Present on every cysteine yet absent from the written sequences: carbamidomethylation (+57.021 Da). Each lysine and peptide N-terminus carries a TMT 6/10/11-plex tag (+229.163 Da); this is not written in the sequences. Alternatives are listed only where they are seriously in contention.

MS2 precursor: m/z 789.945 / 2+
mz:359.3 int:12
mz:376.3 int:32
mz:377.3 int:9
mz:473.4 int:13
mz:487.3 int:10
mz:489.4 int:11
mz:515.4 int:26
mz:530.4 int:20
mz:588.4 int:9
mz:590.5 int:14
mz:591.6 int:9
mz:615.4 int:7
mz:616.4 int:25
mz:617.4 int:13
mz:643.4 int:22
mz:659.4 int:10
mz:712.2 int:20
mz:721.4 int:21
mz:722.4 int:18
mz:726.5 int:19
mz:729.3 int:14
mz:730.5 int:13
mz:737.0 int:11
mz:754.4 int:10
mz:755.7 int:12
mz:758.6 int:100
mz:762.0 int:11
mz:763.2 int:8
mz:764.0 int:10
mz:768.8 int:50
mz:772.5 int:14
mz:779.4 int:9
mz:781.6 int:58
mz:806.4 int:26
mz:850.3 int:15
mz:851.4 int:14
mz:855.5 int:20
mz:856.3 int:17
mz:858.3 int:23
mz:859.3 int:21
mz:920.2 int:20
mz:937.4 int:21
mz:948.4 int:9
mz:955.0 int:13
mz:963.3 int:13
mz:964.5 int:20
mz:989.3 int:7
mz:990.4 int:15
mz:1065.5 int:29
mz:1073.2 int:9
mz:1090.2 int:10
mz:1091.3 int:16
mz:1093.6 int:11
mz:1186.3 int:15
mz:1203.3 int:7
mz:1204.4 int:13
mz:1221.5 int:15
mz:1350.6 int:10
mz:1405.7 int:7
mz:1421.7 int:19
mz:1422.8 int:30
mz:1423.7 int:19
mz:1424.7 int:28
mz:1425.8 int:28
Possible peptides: {"EQELEMTIK": "almost certain"}
Modifications: only the fixed ones; Calculated monoisotopic mass: 1577.8740 Da; Matched intensity: 19%; Bond coverage: 7 of 8; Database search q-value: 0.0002; Source protein: Golgin subfamily A member 4 (GOLGA4, Q13439); Residues: 2009-2017; Neutral mass: 1577.875 Da; Residues the ladder does not order: E1-Q2
Assignments: 376.3 -> y1, 489.4 -> y2, 590.5 -> y3, 721.4 -> y4, 850.3 -> y5, 487.3 -> b2, 616.4 -> b3, 729.3 -> b4, 858.3 -> b5, 989.3 -> b6, 1203.3 -> b8, 588.4 -> a3, 359.3 -> b1 or y1-NH3, 377.3 -> y1 M+1, 617.4 -> b3 M+1

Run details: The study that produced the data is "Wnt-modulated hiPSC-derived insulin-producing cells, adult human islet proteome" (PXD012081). Source organism: Homo sapiens. Recorded for this sample: run type: fraction series; material: hiPSC-derived pancreatic endocrine cells and adult pancreatic islets (mixed in TMT pool); extract: basic pH reversed-phase peptide fraction. Digestion: trypsin. Instrument: Orbitrap Fusion; fragmentation: CID. Low-resolution MS/MS; allow 0.5 m/z on fragment masses.